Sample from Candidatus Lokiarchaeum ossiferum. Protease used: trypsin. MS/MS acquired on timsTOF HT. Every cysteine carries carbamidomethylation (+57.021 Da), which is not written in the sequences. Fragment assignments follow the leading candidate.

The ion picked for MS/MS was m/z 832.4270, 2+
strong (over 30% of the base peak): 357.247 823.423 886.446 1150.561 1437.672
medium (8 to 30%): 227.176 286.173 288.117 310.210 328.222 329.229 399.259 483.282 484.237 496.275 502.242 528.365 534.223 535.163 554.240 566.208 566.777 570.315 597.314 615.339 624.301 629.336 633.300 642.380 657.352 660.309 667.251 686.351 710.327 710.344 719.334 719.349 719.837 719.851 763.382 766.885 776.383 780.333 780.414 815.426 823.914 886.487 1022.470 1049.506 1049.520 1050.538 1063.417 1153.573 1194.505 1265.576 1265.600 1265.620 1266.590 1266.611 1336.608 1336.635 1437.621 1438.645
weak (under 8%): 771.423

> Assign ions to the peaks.
357.247 -> y3 | 642.380 -> y6 | 771.423 -> y7 | 886.446 -> y8 | 1049.520 -> y9 | 1150.561 -> y10 | 1265.600 -> y11 | 633.300 -> y11++ | 1336.635 -> y12 | 1437.672 -> y13 | 719.334 -> y13++ | 227.176 -> b2 | 328.222 -> b3 | 399.259 -> b4 | 615.339 -> b6 | 1022.470 -> b9 | 1194.505 -> b11 | 566.777 -> y10-H2O++ | 624.301 -> y11-H2O++ | 660.309 -> y12-NH3++ | 710.344 -> y13-H2O++ | 766.885 -> y14-H2O++ | 310.210 -> b3-H2O | 496.275 -> b5-H2O | 597.314 -> b6-H2O | 823.423 -> precursor-H2O++ | 823.914 -> precursor-NH3++ | 286.173 -> internal ITA | 288.117 -> internal TAD | 1266.611 -> y11 isotope

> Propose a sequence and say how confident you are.
IITADTYDEDGLPIK
Probability: 99%

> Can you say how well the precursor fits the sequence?
Against the calculated m/z of 832.4249, the error is +2.5 ppm.

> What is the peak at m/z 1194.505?
Peak at m/z 1194.505, assigned b11: the first 11 residues (IITADTYDEDG), charge 1+.

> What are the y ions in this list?
y3, y6, y7, y8, y9, y10, y11, y12 and y13.

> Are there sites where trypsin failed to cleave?
No.